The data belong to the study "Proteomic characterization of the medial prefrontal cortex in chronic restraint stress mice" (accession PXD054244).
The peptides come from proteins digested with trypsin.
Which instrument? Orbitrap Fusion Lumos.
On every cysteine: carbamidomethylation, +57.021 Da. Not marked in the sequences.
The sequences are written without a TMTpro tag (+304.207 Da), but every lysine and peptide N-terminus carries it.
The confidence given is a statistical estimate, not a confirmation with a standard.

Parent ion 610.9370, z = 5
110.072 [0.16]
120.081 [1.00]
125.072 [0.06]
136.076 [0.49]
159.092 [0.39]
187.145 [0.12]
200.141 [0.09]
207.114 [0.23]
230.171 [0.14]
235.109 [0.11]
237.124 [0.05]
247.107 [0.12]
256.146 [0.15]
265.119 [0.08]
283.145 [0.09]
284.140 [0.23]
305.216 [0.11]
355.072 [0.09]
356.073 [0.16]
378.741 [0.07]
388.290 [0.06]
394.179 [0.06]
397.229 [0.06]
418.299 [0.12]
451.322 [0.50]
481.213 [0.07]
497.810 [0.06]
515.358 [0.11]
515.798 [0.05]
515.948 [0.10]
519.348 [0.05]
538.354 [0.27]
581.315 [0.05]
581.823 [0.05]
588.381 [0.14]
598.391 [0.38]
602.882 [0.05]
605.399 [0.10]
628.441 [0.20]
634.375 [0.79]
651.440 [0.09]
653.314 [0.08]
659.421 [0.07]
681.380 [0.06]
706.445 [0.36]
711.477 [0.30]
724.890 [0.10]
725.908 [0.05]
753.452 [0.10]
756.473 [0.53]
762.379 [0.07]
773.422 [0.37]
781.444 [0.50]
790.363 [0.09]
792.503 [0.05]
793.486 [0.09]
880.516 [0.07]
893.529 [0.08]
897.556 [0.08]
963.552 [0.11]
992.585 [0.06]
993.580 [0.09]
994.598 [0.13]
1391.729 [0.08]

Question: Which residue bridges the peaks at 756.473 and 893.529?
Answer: The separation is 137.056, consistent with histidine (H) at residue mass 137.059.

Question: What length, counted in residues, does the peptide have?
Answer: Its length is 21 residues.

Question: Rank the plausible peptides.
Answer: LTDFLSFYTLPSTVMHHPAHK, firm, 99%

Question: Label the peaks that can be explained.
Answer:
- 451.32: y(1) +K
- 588.38: y(2) +H
- 659.42: y(3) +A
- 756.47: y(4) +P
- 378.74: y(4)(2+)
- 893.53: y(5) +H
- 515.80: y(6)(2+) +H
- 581.32: y(7)(2+) +M
- 681.38: y(9)(2+) +TV
- 724.89: y(10)(2+) +S
- 773.42: y(11)(2+) +P
- 515.95: y(11)(3+)
- 418.30: b(1) +L
- 519.35: b(2) +T
- 634.38: b(3) +D
- 781.44: b(4) +F
- 963.55: b(6)-H2O
- 753.45: a(4)
- 207.11: internal-SF-CO
- 235.11: internal-SF
- 237.12: internal-YT-CO
- 247.11: internal-YT-H2O
- 265.12: internal-YT
- 653.31: internal-PSTVMH
- 110.07: imm H
- 120.08: imm F
- 136.08: imm Y
- 305.22: tag ion

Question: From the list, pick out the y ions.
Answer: y1, y2, y3, y4, y5, y6, y7, y9, y10 and y11.

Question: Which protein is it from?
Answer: Glycylpeptide N-tetradecanoyltransferase 2 (Nmt2, O70311), residues 427 to 447.

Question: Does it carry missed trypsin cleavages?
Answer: None.